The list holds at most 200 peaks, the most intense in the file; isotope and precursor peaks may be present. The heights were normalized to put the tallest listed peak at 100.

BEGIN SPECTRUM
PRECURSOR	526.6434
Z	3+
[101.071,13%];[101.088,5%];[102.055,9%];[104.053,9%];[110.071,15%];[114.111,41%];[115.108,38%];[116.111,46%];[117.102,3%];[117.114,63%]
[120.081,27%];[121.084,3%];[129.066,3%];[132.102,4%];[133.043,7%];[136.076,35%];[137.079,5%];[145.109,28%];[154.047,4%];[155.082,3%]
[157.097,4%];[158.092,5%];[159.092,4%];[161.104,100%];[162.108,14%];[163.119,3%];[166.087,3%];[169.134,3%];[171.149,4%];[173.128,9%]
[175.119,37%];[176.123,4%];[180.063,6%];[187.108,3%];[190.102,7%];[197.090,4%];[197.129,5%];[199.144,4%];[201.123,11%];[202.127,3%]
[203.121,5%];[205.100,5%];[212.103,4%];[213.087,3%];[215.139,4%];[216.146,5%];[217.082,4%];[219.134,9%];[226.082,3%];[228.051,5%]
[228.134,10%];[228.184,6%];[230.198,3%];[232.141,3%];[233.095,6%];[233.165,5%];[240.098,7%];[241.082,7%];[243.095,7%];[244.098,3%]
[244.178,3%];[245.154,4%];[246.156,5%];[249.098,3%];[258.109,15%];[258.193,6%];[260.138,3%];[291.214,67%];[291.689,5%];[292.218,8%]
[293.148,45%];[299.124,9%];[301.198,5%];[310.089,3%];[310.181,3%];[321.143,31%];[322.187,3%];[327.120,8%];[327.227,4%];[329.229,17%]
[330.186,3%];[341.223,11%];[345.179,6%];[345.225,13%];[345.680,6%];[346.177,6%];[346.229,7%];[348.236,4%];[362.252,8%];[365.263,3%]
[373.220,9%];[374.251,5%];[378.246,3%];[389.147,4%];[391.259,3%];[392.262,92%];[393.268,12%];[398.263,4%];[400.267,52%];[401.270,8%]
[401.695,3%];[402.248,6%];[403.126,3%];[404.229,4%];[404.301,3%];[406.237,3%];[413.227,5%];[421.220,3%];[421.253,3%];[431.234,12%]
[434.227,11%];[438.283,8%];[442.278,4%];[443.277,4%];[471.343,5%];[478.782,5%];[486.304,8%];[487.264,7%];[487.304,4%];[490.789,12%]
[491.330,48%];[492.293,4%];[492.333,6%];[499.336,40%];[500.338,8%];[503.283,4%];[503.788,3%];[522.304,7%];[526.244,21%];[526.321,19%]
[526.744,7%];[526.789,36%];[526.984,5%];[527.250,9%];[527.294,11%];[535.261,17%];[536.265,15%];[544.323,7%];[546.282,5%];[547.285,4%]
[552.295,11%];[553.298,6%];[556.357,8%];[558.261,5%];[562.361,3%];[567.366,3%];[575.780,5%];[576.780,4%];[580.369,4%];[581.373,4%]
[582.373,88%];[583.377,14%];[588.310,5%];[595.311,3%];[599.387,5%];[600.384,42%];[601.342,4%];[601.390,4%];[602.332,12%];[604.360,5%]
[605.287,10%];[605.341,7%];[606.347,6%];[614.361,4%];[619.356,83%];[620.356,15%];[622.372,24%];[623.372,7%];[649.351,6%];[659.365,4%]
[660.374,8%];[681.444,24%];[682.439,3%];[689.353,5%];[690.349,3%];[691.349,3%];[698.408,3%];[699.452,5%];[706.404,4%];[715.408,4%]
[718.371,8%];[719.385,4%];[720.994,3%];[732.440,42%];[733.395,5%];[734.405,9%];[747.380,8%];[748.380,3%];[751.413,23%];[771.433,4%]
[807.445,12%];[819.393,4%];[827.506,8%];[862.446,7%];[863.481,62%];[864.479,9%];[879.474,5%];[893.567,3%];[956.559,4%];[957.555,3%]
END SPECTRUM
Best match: (+144.10)-AIAVTVQEMVTK(+144.10)
Confidence: 99%
Runners-up: none
Theoretical neutral mass: 1576.9102 Da | Error: -1.2 ppm | Explained intensity: 40% | Bond coverage: 11 of 11 | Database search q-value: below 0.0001 | Source protein: Talin-1 (Tln1, P26039) | Organism: Mus musculus | Residues whose order the peaks leave open: none
Assigned peaks: {"101.071": "imm(Q)", "102.055": "imm(E)", "104.053": "imm(M)", "114.111": "tag reporter", "115.108": "tag reporter", "116.111": "tag reporter", "117.102": "tag reporter", "117.114": "tag reporter", "145.109": "tag ion", "216.146": "b(1)", "291.214": "y(1)", "292.218": "y(1) 13C", "329.229": "b(2)", "374.251": "y(2)-18", "389.147": "internal-QEM", "392.262": "y(2)", "393.268": "y(2) 13C", "400.267": "b(3)", "401.270": "b(3) 13C", "431.234": "y(6)-18^2", "471.343": "a(4)", "491.330": "y(3)", "492.333": "y(3) 13C", "499.336": "b(4)", "500.338": "b(4) 13C", "582.373": "b(5)-18", "583.377": "b(5)-18 13C", "600.384": "b(5)", "601.390": "b(5) 13C", "604.360": "y(4)-18", "605.341": "y(4)-17", "622.372": "y(4)", "623.372": "y(4) 13C", "681.444": "b(6)-18", "699.452": "b(6)", "751.413": "y(5)", "827.506": "b(7)", "862.446": "y(6)-17", "879.474": "y(6)", "956.559": "b(8)", "957.555": "b(8) 13C"}

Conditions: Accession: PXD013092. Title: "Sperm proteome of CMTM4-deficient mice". In terms of species, the sample is from Mus musculus. Experimental condition: material: sperm; itraq mix: Cmtm4 knockout and wild type. Protein digestion was performed with trypsin. Recorded on Q Exactive.